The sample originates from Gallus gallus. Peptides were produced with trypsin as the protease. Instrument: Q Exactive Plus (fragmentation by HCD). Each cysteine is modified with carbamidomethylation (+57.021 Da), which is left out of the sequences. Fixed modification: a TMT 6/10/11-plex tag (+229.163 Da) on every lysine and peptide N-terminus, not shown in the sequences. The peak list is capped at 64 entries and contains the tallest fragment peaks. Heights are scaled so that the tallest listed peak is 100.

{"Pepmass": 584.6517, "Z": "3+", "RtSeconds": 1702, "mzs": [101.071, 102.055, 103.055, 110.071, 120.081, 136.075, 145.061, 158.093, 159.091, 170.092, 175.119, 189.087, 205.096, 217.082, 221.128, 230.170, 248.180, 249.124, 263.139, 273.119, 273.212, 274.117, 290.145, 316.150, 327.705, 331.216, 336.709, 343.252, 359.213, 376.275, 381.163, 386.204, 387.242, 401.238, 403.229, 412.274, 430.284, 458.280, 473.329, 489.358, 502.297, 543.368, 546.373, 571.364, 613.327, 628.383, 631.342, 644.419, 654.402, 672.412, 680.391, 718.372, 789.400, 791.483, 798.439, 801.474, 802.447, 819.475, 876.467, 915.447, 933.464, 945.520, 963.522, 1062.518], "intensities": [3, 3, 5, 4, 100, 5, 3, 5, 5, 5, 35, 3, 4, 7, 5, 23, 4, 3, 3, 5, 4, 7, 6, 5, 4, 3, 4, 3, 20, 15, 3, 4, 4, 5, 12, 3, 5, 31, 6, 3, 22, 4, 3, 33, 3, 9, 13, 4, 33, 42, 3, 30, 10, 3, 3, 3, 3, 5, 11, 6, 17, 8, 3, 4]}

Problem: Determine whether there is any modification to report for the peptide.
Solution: Modifications to report: none.

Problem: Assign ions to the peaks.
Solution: 102.055 [imm. E]; 120.081 [imm. F]; 145.061 [internal GS]; 158.093 [y(1)-NH3]; 175.119 [y(1)]; 189.087 [internal SE-CO]; 205.096 [internal FG]; 217.082 [internal SE]; 221.128 [internal TF-CO]; 230.170 [intact tag]; 249.124 [internal TF]; 273.119 [y(2)-NH3]; 290.145 [y(2)]; 316.150 [internal SEV]; 331.216 [a(1)]; 359.213 [b(1)]; 386.204 [y(3)-NH3]; 403.229 [y(3)]; 430.284 [a(2)]; 458.280 [b(2)]; 502.297 [y(4)]; 543.368 [a(3)]; 571.364 [b(3)]; 613.327 [y(5)-H2O]; 631.342 [y(5)]; 644.419 [a(4)]; 654.402 [b(4)-H2O]; 672.412 [b(4)]; 718.372 [y(6)]; 791.483 [a(5)]; 801.474 [b(5)-H2O]; 819.475 [b(5)]; 876.467 [p^2]; 915.447 [y(9)-H2O]; 933.464 [y(9)]; 945.520 [b(7)-H2O]; 1062.518 [y(10)-H2O]

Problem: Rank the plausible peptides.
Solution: EVLTFGSASEVLDR
Probability: 99%
Not ruled out: -

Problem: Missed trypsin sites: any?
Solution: The peptide contains none.

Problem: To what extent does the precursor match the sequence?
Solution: The expected m/z is 584.6507, making the error +1.6 ppm.

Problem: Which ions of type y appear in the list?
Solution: y1, y2, y3, y4, y5, y6 and y9.